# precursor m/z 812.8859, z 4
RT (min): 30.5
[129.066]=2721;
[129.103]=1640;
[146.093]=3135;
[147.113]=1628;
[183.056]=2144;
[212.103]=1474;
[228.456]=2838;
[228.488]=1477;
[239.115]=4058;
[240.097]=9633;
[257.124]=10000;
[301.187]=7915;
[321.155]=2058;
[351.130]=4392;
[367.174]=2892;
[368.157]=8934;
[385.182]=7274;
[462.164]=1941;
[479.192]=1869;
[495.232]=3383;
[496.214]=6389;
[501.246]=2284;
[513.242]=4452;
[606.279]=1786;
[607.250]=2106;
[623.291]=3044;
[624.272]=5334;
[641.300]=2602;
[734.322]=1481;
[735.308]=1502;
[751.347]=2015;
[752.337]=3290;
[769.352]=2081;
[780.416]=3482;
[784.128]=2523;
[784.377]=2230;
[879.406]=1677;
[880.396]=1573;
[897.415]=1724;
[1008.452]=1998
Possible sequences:
* QQQQQQQQQQQQQQQQQQHVTSW[Dioxidation]PGK, less likely, 35%
Annotation:
147.113 → y1
301.187 → y3
257.124 → b2
385.182 → b3
513.242 → b4
641.300 → b5
769.352 → b6
897.415 → b7
129.103 → y1-H2O
501.246 → y4-H2O
239.115 → b2-H2O
240.097 → b2-NH3
367.174 → b3-H2O
368.157 → b3-NH3
495.232 → b4-H2O
496.214 → b4-NH3
623.291 → b5-H2O
624.272 → b5-NH3
751.347 → b6-H2O
752.337 → b6-NH3
879.406 → b7-H2O
880.396 → b7-NH3
1008.452 → b8-NH3

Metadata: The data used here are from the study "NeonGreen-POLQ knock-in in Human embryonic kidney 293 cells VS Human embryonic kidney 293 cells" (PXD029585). The sample comes from Homo sapiens. The sample: strain: HEK-293T; material: nuclear extract; extract: mNeonGreen-Trap immunoprecipitation. Proteolysis was carried out with trypsin. The measurements used Orbitrap Exploris 480 as the mass spectrometer and HCD for fragmentation.